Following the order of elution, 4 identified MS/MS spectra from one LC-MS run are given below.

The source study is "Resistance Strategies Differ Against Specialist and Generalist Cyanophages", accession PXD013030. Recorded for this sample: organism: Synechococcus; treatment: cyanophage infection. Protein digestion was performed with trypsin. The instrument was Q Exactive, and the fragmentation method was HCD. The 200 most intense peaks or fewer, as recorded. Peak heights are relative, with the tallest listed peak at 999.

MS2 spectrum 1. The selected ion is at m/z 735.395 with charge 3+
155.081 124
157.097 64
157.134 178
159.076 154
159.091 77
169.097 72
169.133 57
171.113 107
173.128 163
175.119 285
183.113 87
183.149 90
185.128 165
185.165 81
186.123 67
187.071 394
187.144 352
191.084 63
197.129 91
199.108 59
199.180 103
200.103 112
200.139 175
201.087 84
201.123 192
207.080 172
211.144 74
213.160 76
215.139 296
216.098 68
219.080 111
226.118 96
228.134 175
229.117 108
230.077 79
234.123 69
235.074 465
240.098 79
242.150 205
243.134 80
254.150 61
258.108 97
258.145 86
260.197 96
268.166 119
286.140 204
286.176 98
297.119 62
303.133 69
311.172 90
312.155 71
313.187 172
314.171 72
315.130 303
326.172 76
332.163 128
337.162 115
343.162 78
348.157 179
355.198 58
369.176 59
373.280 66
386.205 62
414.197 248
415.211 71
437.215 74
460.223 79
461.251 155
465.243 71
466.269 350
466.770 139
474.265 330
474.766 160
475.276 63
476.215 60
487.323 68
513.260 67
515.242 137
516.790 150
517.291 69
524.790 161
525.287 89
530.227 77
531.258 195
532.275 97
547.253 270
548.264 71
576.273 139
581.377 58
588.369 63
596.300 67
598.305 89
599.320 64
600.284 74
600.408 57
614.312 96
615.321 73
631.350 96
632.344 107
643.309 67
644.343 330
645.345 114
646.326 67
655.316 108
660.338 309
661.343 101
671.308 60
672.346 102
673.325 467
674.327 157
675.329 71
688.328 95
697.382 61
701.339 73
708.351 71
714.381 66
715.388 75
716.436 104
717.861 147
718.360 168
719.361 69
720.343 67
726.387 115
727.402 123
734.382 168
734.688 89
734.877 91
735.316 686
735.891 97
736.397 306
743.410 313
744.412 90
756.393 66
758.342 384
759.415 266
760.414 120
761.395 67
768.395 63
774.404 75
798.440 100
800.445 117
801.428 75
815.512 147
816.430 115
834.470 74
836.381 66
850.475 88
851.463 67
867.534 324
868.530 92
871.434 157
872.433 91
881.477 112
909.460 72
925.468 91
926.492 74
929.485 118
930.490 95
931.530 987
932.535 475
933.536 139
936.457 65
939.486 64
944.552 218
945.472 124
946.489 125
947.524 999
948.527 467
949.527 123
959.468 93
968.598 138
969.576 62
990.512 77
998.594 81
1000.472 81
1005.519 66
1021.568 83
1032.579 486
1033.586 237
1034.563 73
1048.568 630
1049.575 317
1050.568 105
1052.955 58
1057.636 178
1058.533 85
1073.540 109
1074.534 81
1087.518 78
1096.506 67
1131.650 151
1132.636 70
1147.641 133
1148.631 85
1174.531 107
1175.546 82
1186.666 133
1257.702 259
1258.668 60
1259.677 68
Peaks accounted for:
  260.197 y2
  373.280 y3
  187.144 y3++
  487.323 y4
  600.408 y5
  850.475 y7
  947.524 y8
  474.265 y8++
  1048.568 y9
  524.790 y9++
  1147.641 y10
  219.080 b2
  332.163 b3
  460.223 b4
  531.258 b5
  644.343 b6
  743.410 b7
  929.485 b9
  1258.668 y11-NH3
  155.081 b2-CH4SO
  268.166 b3-CH4SO
  726.387 b7-NH3
  191.084 a2
  286.140 int(VGE)
  297.119 int(GEQ-H2O)
  313.187 int(ALQ)
  315.130 int(GEQ)
  414.197 int(VGEQ)
  474.766 y8++ isotope
  525.287 y9++ isotope
  645.345 b6 isotope
  744.412 b7 isotope
  930.490 b9 isotope
  948.527 y8 isotope
  949.527 y8 2nd isotope
  1049.575 y9 isotope
  1259.677 y11-NH3 isotope
Sequence: M[+15.9949]ALQALVGEQVTPSM[+31.9898]LNLLK
Estimated confidence: high, 85%
Formula: C95H166N24O31S2

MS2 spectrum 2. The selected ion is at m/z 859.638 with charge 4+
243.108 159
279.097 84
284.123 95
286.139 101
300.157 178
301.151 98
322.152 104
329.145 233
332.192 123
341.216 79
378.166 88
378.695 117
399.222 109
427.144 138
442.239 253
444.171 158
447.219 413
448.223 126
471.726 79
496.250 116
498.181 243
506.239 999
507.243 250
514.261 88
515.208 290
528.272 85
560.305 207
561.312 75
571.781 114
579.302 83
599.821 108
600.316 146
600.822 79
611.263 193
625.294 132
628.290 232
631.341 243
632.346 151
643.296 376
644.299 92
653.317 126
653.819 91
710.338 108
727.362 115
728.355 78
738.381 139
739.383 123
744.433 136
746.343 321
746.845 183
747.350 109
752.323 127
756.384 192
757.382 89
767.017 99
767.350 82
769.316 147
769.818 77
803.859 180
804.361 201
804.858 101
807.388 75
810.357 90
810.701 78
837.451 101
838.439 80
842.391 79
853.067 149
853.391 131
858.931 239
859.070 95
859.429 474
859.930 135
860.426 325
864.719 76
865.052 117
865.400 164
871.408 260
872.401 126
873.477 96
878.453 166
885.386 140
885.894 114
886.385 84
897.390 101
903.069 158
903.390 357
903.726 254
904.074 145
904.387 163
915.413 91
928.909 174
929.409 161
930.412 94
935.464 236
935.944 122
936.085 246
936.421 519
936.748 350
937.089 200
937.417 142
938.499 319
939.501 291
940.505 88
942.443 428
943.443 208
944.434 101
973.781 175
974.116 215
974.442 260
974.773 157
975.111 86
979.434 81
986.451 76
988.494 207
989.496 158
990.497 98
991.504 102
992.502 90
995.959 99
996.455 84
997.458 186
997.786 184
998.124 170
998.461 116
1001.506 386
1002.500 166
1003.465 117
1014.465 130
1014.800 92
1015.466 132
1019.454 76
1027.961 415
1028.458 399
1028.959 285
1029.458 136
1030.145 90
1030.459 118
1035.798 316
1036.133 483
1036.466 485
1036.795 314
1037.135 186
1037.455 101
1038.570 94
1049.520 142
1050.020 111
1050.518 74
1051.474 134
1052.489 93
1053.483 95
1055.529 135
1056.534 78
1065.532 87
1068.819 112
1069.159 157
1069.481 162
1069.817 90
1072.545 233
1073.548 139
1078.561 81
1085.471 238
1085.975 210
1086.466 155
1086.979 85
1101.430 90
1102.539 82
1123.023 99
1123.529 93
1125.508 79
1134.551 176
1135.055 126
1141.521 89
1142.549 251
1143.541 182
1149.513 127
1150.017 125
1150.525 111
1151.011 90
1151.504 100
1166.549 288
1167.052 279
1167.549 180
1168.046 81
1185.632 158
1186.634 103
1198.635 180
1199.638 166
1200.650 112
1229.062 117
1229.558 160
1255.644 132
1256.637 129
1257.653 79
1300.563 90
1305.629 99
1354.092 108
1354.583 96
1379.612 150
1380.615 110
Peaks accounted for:
  322.152 y2
  506.239 y4
  643.296 y5
  756.384 y6
  378.695 y6++
  871.408 y7
  942.443 y8
  471.726 y8++
  1055.529 y9
  528.272 y9++
  1142.549 y10
  571.781 y10++
  1305.629 y11
  653.317 y11++
  746.343 y13++
  803.859 y14++
  885.386 y15++
  928.909 y16++
  979.434 y17++
  1027.961 y18++
  1085.471 y19++
  1149.513 y20++
  810.357 y21+++
  864.719 y22+++
  1354.092 y23++
  903.069 y23+++
  936.085 y24+++
  973.781 y25+++
  997.458 y26+++
  1035.798 y27+++
  1068.819 y28+++
  329.145 b3
  444.171 b4
  515.208 b5
  628.290 b6
  727.362 b7
  842.391 b8
  1379.612 b12
  442.239 y4-CH4SO
  579.302 y5-CH4SO
  625.294 y5-H2O
  738.381 y6-H2O
  853.391 y7-H2O
  878.453 y8-CH4SO
  1078.561 y10-CH4SO
  995.959 y18-CH4SO++
  1019.454 y18-NH3++
  427.144 b4-NH3
  498.181 b5-NH3
  611.263 b6-NH3
  710.338 b7-NH3
  301.151 a3
  279.097 int(DY)
  286.139 int(VDA)
  300.157 int(DAL)
  378.166 int(VDY)
  399.222 int(VDAL)
  507.243 y4 isotope
  644.299 y5 isotope
  653.819 y11++ isotope
  739.383 y6-H2O isotope
  746.845 y13++ isotope
  747.350 y13++ 2nd isotope
  757.382 y6 isotope
  804.361 y14++ isotope
  804.858 y14++ 2nd isotope
  865.052 y22+++ isotope
  885.894 y15++ isotope
  929.409 y16++ isotope
  936.421 y24+++ isotope
  936.748 y24+++ 2nd isotope
  937.089 y24+++ 3rd isotope
  943.443 y8 isotope
  974.116 y25+++ isotope
  974.442 y25+++ 2nd isotope
  974.773 y25+++ 3rd isotope
  996.455 y18-CH4SO++ isotope
  997.786 y26+++ isotope
  998.124 y26+++ 2nd isotope
  998.461 y26+++ 3rd isotope
  1028.458 y18++ isotope
  1028.959 y18++ 2nd isotope
  1029.458 y18++ 3rd isotope
  1036.133 y27+++ isotope
  1036.466 y27+++ 2nd isotope
  1036.795 y27+++ 3rd isotope
  1056.534 y9 isotope
  1069.159 y28+++ isotope
  1085.975 y19++ isotope
  1150.017 y20++ isotope
  1150.525 y20++ 2nd isotope
  1354.583 y23++ isotope
  1380.615 b12 isotope
Sequence: DNVDALVDYMKDPTSYDGEYSIADLHPSM[+15.9949]R picked at isotope +2
Estimated confidence: high, 90%
Also possible: DNVDALVDYMKDPTSYDGEYSIADLHP[+15.9949]SMR picked at isotope +2, very low, 10%
The peaks do not settle the modification site.
Formula: C147H221N37O54S2

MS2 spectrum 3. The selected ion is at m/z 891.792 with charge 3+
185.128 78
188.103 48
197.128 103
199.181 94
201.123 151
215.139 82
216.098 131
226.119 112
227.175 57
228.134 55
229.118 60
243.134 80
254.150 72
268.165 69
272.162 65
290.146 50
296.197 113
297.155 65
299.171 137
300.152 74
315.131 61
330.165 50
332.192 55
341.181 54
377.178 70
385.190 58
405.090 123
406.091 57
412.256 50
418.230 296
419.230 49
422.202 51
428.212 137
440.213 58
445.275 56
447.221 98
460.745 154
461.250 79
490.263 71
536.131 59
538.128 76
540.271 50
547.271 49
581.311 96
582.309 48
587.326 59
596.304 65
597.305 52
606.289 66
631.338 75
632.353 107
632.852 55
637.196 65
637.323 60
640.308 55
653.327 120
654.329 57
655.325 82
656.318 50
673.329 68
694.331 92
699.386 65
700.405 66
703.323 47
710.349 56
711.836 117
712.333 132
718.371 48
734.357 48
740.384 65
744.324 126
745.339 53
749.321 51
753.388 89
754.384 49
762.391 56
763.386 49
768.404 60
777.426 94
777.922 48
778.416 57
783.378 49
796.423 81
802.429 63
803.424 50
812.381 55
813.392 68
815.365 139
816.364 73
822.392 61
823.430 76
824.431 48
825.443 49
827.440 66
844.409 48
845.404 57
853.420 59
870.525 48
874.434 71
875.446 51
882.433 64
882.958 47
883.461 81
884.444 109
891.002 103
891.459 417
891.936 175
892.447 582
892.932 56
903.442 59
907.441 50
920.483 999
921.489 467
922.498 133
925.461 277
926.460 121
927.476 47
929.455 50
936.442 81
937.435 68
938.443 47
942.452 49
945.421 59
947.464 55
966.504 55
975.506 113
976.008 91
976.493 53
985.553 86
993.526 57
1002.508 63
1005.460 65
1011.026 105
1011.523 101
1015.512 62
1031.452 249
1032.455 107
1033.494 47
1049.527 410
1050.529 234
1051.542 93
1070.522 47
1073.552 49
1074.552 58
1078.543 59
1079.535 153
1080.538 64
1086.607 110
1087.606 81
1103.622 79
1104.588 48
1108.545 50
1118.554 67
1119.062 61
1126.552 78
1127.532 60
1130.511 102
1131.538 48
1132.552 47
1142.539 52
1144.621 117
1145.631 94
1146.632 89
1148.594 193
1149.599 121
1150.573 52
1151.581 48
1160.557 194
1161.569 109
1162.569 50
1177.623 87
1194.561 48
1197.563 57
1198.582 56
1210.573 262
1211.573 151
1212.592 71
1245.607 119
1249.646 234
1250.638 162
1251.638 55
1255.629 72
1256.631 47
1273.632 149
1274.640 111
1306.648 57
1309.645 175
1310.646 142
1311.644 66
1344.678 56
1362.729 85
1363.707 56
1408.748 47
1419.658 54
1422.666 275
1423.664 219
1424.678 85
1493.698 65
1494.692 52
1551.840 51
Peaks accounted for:
  290.146 y2
  377.178 y3
  490.263 y4
  653.327 y5
  823.430 y7
  920.483 y8
  460.745 y8++
  1049.527 y9
  1148.594 y10
  1249.646 y11
  1362.729 y12
  300.152 b3
  428.212 b4
  596.304 b6
  796.423 b8
  925.461 b9
  1079.535 b11
  1210.573 b12
  1309.645 b13
  778.416 b8-H2O
  272.162 a3
  1051.542 a11
  268.165 int(PGL)
  297.155 int(QPA)
  315.131 int(GEQ)
  330.165 int(SLE)
  385.190 int(PGMV)
  461.250 y8++ isotope
  597.305 b6 isotope
  654.329 y5 isotope
  824.431 y7 isotope
  921.489 y8 isotope
  922.498 y8 2nd isotope
  926.460 b9 isotope
  1050.529 y9 isotope
  1080.538 b11 isotope
  1149.599 y10 isotope
  1211.573 b12 isotope
  1250.638 y11 isotope
  1251.638 y11 2nd isotope
  1310.646 b13 isotope
  1311.644 b13 2nd isotope
Sequence: LGEQPASLEPGMVLTVEPGLYISDR picked at isotope +2
Estimated confidence: very high, 99%
Formula: C118H191N29O39S

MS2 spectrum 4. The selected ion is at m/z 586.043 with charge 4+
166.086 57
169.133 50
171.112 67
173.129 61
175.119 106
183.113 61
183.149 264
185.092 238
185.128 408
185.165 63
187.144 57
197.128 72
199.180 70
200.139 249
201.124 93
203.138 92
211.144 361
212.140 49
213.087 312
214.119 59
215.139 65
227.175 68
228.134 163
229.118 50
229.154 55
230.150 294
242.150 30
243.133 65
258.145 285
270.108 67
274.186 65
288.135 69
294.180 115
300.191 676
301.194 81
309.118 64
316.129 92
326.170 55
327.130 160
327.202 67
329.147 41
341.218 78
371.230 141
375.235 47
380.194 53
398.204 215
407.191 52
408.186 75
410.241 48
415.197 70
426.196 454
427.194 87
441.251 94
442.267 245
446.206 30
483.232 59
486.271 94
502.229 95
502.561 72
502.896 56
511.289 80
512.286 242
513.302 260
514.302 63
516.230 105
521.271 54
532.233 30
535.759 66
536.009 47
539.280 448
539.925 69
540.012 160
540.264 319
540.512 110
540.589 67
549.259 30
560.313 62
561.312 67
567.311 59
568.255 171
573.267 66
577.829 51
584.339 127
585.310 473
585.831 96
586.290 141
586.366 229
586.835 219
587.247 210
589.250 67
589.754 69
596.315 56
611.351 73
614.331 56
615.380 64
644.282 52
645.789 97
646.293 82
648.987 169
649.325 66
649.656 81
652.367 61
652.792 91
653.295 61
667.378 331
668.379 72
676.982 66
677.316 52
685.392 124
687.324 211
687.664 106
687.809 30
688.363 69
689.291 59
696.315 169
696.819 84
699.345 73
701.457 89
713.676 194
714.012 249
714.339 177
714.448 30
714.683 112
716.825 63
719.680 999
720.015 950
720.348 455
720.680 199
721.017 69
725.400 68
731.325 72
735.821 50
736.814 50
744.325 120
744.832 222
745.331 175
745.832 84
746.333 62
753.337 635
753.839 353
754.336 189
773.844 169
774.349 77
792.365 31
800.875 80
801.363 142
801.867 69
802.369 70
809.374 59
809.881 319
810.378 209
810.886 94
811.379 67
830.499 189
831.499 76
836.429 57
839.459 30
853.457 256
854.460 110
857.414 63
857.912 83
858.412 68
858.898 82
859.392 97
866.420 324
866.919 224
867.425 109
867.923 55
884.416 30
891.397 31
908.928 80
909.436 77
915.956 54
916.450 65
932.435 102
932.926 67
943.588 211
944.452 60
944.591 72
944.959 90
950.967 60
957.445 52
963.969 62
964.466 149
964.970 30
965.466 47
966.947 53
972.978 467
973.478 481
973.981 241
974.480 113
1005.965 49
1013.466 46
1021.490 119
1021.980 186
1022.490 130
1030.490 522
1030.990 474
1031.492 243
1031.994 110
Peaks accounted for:
  294.180 y2
  441.251 y3
  512.286 y4
  611.351 y5
  725.400 y6
  853.457 y7
  532.233 y9++
  589.250 y10++
  645.789 y11++
  696.315 y12++
  753.337 y13++
  809.881 y14++
  866.420 y15++
  915.956 y16++
  972.978 y18++
  1030.490 y19++
  540.012 y20++++
  185.128 b2
  836.429 y7-NH3
  687.809 y12-NH3++
  744.325 y13-H2O++
  744.832 y13-NH3++
  800.875 y14-H2O++
  801.363 y14-NH3++
  857.414 y15-H2O++
  857.912 y15-NH3++
  963.969 y18-H2O++
  964.466 y18-NH3++
  1021.490 y19-H2O++
  1021.980 y19-NH3++
  214.119 int(GGV)
  270.108 int(PDG)
  326.170 int(LPD)
  327.130 int(PDGG)
  327.202 int(GGVI)
  329.147 int(DGGV)
  341.218 int(IIN)
  426.196 int(PDGGV)
  442.267 int(IINT)
  539.280 int(PDGGVI)
  540.264 y20++++ isotope
  540.512 y20++++ 2nd isotope
  589.754 y10++ isotope
  646.293 y11++ isotope
  696.819 y12++ isotope
  745.331 y13-NH3++ isotope
  745.832 y13-NH3++ 2nd isotope
  746.333 y13-NH3++ 3rd isotope
  753.839 y13++ isotope
  754.336 y13++ 2nd isotope
  801.867 y14-NH3++ isotope
  802.369 y14-NH3++ 2nd isotope
  810.378 y14++ isotope
  810.886 y14++ 2nd isotope
  854.460 y7 isotope
  858.412 y15-NH3++ isotope
  866.919 y15++ isotope
  867.425 y15++ 2nd isotope
  867.923 y15++ 3rd isotope
  916.450 y16++ isotope
  964.970 y18-NH3++ isotope
  965.466 y18-NH3++ 2nd isotope
  973.478 y18++ isotope
  973.981 y18++ 2nd isotope
  974.480 y18++ 3rd isotope
  1022.490 y19-NH3++ isotope
  1030.990 y19++ isotope
  1031.492 y19++ 2nd isotope
  1031.994 y19++ 3rd isotope
Sequence: ALPDGGVIINTLNGDQNVAFFK and a calcium ion in place of two protons (+37.947 Da), position not fixed by the fragments
Estimated confidence: high, 90%